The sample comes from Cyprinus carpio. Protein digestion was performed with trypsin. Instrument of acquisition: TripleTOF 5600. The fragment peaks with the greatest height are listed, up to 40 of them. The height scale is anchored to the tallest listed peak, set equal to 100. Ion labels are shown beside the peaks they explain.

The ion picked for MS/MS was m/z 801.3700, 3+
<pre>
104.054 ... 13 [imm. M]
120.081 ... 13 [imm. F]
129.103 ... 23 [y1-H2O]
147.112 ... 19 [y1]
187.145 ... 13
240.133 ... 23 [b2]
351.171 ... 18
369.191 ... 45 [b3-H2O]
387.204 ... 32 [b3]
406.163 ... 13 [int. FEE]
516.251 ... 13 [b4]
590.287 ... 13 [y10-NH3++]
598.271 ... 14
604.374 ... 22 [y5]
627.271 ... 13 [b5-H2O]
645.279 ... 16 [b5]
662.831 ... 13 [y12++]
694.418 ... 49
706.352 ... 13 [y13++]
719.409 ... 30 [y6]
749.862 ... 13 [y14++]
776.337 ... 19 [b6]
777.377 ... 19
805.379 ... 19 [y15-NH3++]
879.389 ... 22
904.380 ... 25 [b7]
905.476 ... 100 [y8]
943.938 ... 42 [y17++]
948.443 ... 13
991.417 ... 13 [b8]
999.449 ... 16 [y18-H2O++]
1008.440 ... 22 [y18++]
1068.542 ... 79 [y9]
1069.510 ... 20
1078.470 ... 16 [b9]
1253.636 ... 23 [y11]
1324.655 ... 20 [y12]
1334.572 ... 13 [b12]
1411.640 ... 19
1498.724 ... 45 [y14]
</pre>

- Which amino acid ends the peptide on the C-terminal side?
  Lysine (K).

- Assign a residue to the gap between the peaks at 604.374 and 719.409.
  For a gap of 115.035, the match is aspartate (D), with residue mass 115.027.

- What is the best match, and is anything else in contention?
  1) [Gln->pyro-Glu]-QKFEEMQSSAGQYGEDLRSTK (high, 99%)

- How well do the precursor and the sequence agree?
  Calculation gives m/z 801.3691, hence an error of +1.1 ppm.

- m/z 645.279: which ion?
  At m/z 645.279 the ion is b5, which denotes the first 5 residues (QKFEE), charge 1+.

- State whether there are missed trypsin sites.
  2 skipped, after K2 and R18.

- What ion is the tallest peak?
  m/z 905.476 is assigned as y8, that is, the last 8 residues (GEDLRSTK), charge 1+.